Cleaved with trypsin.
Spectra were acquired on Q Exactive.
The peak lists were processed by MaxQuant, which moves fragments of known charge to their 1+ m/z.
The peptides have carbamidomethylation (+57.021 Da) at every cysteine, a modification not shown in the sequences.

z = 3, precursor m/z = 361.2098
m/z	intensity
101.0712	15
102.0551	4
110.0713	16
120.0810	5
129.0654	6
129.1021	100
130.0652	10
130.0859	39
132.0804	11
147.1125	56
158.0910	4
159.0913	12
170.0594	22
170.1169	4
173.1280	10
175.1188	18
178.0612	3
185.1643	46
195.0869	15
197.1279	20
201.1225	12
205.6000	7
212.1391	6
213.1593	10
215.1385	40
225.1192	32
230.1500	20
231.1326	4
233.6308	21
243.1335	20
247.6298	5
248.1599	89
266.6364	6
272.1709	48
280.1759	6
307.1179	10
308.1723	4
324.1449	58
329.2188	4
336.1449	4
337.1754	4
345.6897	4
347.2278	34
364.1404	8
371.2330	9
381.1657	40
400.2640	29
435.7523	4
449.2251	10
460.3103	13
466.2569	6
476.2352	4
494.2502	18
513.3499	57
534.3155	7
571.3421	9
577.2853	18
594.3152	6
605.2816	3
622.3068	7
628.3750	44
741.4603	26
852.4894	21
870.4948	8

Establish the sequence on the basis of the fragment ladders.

Precursor record: m/z 361.2098 | charge 3+ | neutral mass 1080.608 Da.

We read the y series from the C-terminus, starting from water plus a proton (19.018):
y1 147.1125: +128.0947 = K
y2 248.1599: +101.0474 = T
y3 347.2278: +99.0679 = V
y4 460.3103: +113.0825 = L/I
Step from the final y ion to the whole peptide (MH+): 621.30 = unidentified residues

b ladder, read from the N-terminal end, beginning with a proton (1.007):
b2 324.1449: +323.1376 = a gap consistent with H + W
b3 381.1657: +57.0208 = G
b4 494.2502: +113.0845 = L/I
b5 622.3068: +128.0566 = Q

From these steps alone: {323.1376}GLQLVTK. L = Leu or Ile.

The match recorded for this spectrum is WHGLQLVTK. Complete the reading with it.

Gap 323.1376 -> WH (323.138)
The whole peptide comes to 1080.608 Da, against 1080.608 measured.

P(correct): 99%
Annotation: 101.0712 -> immonium Q, 110.0713 -> immonium H, 129.1021 -> y1-H2O, 130.0859 -> y1-NH3, 147.1125 -> y1, 159.0913 -> immonium W, 230.1500 -> y2-H2O, 231.1326 -> y2-NH3, 247.6298 -> b4²⁺, 248.1599 -> y2, 308.1723 -> int HGL, 324.1449 -> b2, 329.2188 -> y3-H2O, 347.2278 -> y3, 381.1657 -> b3, 460.3103 -> y4, 466.2569 -> a4, 476.2352 -> b4-H2O, 494.2502 -> b4, 571.3421 -> y5-NH3, 594.3152 -> a5, 605.2816 -> b5-NH3, 622.3068 -> b5